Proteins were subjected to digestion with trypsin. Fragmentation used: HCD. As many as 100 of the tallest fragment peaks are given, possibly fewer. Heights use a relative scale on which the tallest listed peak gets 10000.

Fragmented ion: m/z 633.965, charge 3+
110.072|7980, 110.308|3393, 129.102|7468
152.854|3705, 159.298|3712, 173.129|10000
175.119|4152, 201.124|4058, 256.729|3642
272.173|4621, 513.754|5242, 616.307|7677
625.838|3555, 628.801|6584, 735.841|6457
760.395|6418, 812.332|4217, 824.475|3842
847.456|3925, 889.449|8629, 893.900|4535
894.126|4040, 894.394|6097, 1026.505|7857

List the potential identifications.
1. LSNDVDTEHENSLSSPR [0.99]

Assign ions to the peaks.
imm(H) (110.072), a(2) (173.129), y(1) (175.119), b(2) (201.124), y(2) (272.173), y(9)^2 (513.754), y(11)^2 (628.801), y(13)^2 (735.841), y(7) (760.395), y(8) (889.449), y(16)^2 (893.900), y(16)^2 13C (894.394), y(9) (1026.505)